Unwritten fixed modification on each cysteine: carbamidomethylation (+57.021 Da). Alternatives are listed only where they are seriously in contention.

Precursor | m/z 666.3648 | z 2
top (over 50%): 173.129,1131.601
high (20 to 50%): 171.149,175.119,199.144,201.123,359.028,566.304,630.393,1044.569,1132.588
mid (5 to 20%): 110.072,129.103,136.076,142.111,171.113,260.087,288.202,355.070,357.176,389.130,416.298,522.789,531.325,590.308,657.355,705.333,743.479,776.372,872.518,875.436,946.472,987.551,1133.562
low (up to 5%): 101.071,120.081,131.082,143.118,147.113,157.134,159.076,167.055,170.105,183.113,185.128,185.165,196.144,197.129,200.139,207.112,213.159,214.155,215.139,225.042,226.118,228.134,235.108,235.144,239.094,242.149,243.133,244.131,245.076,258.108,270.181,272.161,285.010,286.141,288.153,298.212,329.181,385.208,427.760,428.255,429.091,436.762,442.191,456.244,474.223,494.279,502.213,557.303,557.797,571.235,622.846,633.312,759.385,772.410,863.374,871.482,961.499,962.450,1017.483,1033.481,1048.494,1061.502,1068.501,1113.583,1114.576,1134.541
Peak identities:
| m/z | ion |
|---|---|
| 175.119 | y(1) +R |
| 288.202 | y(2) +L |
| 416.298 | y(3) +K |
| 531.325 | y(4) +D |
| 630.393 | y(5) +V |
| 743.479 | y(6) +L |
| 872.518 | y(7) +E |
| 436.762 | y(7) 2+ |
| 987.551 | y(8) +D |
| 494.279 | y(8) 2+ |
| 1044.569 | y(9) +G |
| 522.789 | y(9) 2+ |
| 1131.601 | y(10) +S |
| 566.304 | y(10) 2+ |
| 622.846 | y(11) 2+ +L |
| 201.123 | b(2) +SL |
| 288.153 | b(3) +S |
| 427.760 | y(7)-H2O 2+ |
| 428.255 | y(7)-NH3 2+ |
| 1113.583 | y(10)-H2O |
| 1114.576 | y(10)-NH3 |
| 557.303 | y(10)-H2O 2+ |
| 183.113 | b(2)-H2O |
| 442.191 | b(5)-H2O |
| 571.235 | b(6)-H2O |
| 173.129 | a(2) |
| 657.355 | p-H2O 2+ |
| 185.165 | internal LV-CO |
| 213.159 | internal LV |
| 215.139 | internal EL-CO |
| 243.133 | internal EL |
| 244.131 | internal DK |
| 245.076 | internal DE |
| 260.087 | internal SGD |
| 389.130 | internal SGDE |
Proposed sequence: SLSGDELVDKLR
Assignment confidence: 0.99
Molecular formula: C56H98N16O21
Precursor mass error: +4.4 ppm
Share of listed intensity explained: 56%
Protein match: Large ribosomal subunit protein uL29 (rpmC, Q0RRR3)
Precursor neutral mass: 1330.715 Da

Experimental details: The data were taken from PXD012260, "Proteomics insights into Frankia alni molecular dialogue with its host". Origin (species): Frankia alni ACN14a. Experimental condition: strain: ACN14a. The enzyme used for digestion was trypsin. Acquisition was done on Q Exactive.